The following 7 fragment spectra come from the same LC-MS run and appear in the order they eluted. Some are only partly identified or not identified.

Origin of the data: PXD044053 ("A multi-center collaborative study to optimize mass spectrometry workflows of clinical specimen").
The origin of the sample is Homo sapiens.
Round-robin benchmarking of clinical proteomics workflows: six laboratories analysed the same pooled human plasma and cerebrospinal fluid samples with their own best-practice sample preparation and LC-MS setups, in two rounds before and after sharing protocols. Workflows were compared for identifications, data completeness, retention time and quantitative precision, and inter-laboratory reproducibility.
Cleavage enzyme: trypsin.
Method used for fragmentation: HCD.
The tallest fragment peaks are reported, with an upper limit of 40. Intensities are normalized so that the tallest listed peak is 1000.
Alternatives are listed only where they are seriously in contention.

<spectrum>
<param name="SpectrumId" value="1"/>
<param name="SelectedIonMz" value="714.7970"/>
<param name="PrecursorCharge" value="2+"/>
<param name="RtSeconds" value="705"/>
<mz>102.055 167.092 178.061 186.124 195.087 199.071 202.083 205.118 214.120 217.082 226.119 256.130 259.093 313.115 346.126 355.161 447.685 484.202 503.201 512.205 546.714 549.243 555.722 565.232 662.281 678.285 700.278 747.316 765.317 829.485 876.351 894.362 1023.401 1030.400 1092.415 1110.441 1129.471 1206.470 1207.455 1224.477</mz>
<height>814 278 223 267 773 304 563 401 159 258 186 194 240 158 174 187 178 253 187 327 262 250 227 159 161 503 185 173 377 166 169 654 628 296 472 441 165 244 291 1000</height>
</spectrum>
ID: GHPQEESEESNVS [very high, 99%]
Mods: none
Calculated monoisotopic mass: 1427.5801 Da
Share of listed intensity explained: 89%
From protein: Secretogranin-1 (CHGB, P05060)
Protein positions: 305-317
Taxon: Homo sapiens
Cleavage: one end was not made by the enzyme
Order not shown by the fragments: G1-H2, P3-E5
Assigned peaks: 102.055 (immonium E), 167.092 (a_2+), 186.124 (int. NV-CO), 195.087 (b_2+), 199.071 (int. ES-H2O), 202.083 (int. SN), 205.118 (y_2+), 214.120 (int. NV), 217.082 (int. ES), 226.119 (int. PQ), 259.093 (int. EE), 346.126 (int. EES), 355.161 (int. PQE), 447.685 (b_8++), 484.202 (int. PQEE), 503.201 (b_9-H2O++), 512.205 (b_9++), 546.714 (b_10-H2O++), 549.243 (b_5+), 555.722 (b_10++), 662.281 (b_12++), 678.285 (b_6+), 700.278 (int. PQEESE), 747.316 (b_7-H2O+), 765.317 (b_7+), 876.351 (b_8-H2O+), 894.362 (b_8+), 1023.401 (b_9+), 1092.415 (b_10-H2O+), 1110.441 (b_10+), 1206.470 (b_11-H2O+), 1207.455 (b_11-NH3+), 1224.477 (b_11+)

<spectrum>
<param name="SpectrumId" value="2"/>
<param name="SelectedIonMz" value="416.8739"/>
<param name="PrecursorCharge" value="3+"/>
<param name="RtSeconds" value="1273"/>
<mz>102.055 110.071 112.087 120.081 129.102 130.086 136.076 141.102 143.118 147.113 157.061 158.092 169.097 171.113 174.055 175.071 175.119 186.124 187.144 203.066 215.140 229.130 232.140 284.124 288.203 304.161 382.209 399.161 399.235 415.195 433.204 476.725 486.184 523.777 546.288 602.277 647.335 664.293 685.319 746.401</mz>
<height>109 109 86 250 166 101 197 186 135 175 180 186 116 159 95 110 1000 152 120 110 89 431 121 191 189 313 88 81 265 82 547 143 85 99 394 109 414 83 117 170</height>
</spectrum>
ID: SDDK(+57.02)VTLEER [moderate, 70%] / SDD(+57.02)KVTLEER [very low, 5%]
The doubt is over which residue is modified.
Assigned peaks (first sequence): 102.055 (immonium E), 112.087 (immonium R-NH3), 158.092 (y_1-NH3+), 175.071 (a_2+), 175.119 (y_1+), 187.144 (int. TL-CO), 203.066 (b_2+), 215.140 (int. TL), 304.161 (y_2+), 415.195 (y_3-H2O+), 433.204 (y_3+), 486.184 (b_4-NH3+), 523.777 (y_8++), 546.288 (y_4+), 602.277 (b_5+), 647.335 (y_5+), 685.319 (b_6-H2O+), 746.401 (y_6+)

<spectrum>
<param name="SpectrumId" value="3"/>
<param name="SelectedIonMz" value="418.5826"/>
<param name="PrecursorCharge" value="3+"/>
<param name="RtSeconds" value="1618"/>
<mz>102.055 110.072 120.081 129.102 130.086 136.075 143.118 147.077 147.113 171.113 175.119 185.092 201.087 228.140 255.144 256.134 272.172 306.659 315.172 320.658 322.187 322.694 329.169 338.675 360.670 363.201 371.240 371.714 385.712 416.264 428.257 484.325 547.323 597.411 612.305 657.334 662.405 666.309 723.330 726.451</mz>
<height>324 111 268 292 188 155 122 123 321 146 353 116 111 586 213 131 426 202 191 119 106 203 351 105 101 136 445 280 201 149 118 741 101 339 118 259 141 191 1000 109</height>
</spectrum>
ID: RGEK(+57.02)ELLVPR [low, 60%] / RGE(+57.02)KELLVPR [very low, 5%]
The doubt is over which residue is modified.
Assigned peaks (first sequence): 102.055 (immonium E), 175.119 (y_1+), 255.144 (y_2-NH3+), 256.134 (b_4-NH3++), 272.172 (y_2+), 320.658 (b_5-NH3++), 329.169 (b_5++), 371.240 (y_3+), 385.712 (b_6++), 484.325 (y_4+), 597.411 (y_5+), 657.334 (b_5+), 726.451 (y_6+)

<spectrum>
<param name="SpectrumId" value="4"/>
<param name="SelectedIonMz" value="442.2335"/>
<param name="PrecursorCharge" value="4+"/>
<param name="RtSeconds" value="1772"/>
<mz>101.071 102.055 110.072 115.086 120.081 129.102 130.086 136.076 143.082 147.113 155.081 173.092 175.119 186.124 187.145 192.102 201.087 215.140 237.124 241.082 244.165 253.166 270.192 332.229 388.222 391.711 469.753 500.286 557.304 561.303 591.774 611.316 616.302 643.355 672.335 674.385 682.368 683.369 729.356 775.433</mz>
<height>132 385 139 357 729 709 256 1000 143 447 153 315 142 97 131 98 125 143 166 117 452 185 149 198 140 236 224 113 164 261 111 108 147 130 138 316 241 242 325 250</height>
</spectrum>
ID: LRTEGDGVYTLNDK(+57.02)K [moderate, 75%]
Assigned peaks: 102.055 (immonium E), 129.102 (y_1-H2O+), 130.086 (y_1-NH3+), 136.076 (immonium Y), 147.113 (y_1+), 186.124 (b_3++), 187.145 (int. TL-CO), 215.140 (int. TL), 253.166 (b_2-NH3+), 270.192 (b_2+), 332.229 (y_2+), 388.222 (y_6++), 469.753 (y_7++), 500.286 (b_4+), 557.304 (b_5+), 561.303 (y_4+), 672.335 (b_6+), 674.385 (y_5+), 729.356 (b_7+), 775.433 (y_6+)

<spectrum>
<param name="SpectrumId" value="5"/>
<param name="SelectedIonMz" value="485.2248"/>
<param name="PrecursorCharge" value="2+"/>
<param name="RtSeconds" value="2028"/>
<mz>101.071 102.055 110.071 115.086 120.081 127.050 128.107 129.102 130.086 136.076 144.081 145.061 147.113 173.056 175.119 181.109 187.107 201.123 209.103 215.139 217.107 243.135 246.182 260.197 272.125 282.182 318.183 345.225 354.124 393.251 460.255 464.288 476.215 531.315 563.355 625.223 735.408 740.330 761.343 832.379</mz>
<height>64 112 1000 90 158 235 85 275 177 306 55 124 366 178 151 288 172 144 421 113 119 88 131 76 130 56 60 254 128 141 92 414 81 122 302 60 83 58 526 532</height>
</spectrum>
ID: HAGEDDLGR [very high, 99%]
Mods: none
Calculated monoisotopic mass: 968.4312 Da
Share of listed intensity explained: 44%
From protein: Extracellular superoxide dismutase [Cu-Zn] (SOD3, P08294)
Protein positions: 181-189
Taxon: Homo sapiens
Cleavage: one end was not made by the enzyme
Order not shown by the fragments: G3-D5, L7-G8
Assigned peaks: 102.055 (immonium E), 110.071 (immonium H), 175.119 (y_1+), 181.109 (a_2+), 209.103 (b_2+), 345.225 (y_3+), 460.255 (y_4+), 476.215 (prec-H2O++), 625.223 (b_6+), 761.343 (y_7+), 832.379 (y_8+)

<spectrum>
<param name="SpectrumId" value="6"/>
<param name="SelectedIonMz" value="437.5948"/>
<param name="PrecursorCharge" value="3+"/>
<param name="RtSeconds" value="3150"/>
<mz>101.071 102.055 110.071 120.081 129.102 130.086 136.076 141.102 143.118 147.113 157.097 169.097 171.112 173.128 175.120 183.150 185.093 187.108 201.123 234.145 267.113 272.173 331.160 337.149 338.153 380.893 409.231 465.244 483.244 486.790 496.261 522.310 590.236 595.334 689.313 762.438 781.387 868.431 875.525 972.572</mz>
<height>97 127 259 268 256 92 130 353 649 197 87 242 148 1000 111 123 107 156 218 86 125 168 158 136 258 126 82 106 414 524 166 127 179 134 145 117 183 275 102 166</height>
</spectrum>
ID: GLPAPIEK(+57.02)TISK [moderate, 70%] / GLPAPIE(+57.02)KTISK [very low, 5%]
The doubt is over which residue is modified.
Assigned peaks (first sequence): 102.055 (immonium E), 129.102 (y_1-H2O+), 130.086 (y_1-NH3+), 143.118 (a_2+), 147.113 (y_1+), 171.112 (b_2+), 234.145 (y_2+), 380.893 (y_10+++), 486.790 (y_8++), 522.310 (y_9++), 762.438 (y_6+), 875.525 (y_7+), 972.572 (y_8+)

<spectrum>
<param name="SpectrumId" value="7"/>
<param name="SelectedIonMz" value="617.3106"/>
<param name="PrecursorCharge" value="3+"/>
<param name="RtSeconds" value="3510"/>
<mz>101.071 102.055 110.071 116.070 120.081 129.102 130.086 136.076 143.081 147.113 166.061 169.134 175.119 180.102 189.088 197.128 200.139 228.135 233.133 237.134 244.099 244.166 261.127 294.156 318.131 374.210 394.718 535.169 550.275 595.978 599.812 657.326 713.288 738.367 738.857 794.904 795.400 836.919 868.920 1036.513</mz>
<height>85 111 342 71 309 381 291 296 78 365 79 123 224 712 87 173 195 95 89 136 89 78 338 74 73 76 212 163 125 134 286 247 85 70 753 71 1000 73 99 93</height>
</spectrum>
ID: LM(+15.99)IYEVSN(+0.98)RPSGVPDR [moderate, 70%]
Assigned peaks: 102.055 (immonium E), 136.076 (immonium Y), 175.119 (y_1+), 197.128 (b_2-CH4SO+), 233.133 (a_2+), 261.127 (b_2+), 374.210 (b_3+), 595.978 (prec-CH4SO+++), 657.326 (y_12++), 738.857 (y_13++), 795.400 (y_14++), 836.919 (y_15-CH4SO++), 868.920 (y_15++)